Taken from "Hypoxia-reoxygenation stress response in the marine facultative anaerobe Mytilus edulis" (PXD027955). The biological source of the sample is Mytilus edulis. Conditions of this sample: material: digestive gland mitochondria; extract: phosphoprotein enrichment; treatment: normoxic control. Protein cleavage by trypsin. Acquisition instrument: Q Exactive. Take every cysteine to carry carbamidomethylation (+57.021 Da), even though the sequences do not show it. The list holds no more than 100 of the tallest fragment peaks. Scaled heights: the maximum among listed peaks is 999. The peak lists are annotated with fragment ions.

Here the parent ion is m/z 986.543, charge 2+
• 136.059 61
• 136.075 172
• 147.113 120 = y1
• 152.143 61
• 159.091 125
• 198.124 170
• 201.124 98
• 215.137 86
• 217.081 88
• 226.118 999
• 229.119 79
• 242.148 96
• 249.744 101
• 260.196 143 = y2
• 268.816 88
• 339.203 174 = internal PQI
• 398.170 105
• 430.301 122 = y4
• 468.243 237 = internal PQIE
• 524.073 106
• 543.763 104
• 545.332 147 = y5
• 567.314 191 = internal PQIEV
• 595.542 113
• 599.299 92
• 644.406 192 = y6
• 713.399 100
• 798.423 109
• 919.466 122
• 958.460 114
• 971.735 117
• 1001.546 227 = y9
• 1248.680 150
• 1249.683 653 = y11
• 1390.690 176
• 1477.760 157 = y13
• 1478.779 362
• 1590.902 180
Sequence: GVPQIEVTFEIDVN[Deamidated]GILK [good]
Formula: C90H146N20O29
Monoisotopic mass: 1971.0565 Da
Intensity explained: 36%
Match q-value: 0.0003
From protein: HSPA5 (MEDL_40066, A0A8S3T5E1)
Taxon: Mytilus edulis
Measured neutral mass: 1971.071 Da
Residues whose order the peaks leave open: G1-I5, E6-V7, T8-F9, E10-D12, G15-I16